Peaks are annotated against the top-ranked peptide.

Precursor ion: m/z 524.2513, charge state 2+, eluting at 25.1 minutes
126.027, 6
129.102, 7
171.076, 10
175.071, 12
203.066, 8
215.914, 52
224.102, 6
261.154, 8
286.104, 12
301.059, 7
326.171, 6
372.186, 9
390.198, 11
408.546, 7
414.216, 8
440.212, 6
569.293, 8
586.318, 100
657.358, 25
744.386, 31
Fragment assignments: 261.154: y2 +NK; 390.198: y3 +E; 586.318: y5 +PV; 657.358: y6 +A; 744.386: y7 +S; 203.066: b2 +DS; 129.102: y1-H2O; 372.186: y3-H2O; 569.293: y5-NH3; 414.216: y8-H2O++; 286.104: b3-H2O; 175.071: a2; 326.171: int(PVE); 440.212: int(PVEN)
Sequence: DSTSAPVENK (99%)
Mods: none
Molecular formula: C42H70N12O19
Theoretical neutral mass: 1046.4880 Da
Explained intensity: 74%
Backbone bonds with an ion: 6 of 9
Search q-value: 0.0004
Neutral mass: 1046.488 Da
Order taken from the database: D1-S2, P6-V7, N9-K10

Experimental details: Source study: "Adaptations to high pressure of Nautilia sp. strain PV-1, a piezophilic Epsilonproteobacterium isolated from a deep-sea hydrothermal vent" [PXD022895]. The biological material was derived from Nautilia sp. PV-1. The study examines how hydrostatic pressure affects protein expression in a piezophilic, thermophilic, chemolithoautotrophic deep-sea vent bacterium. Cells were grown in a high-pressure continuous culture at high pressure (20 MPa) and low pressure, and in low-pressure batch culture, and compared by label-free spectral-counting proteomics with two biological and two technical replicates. Sample details: strain: PV-1; material: cells; genome: NZ_CP026530. Peptides were generated by digestion with trypsin. Instrument = Q Exactive HF.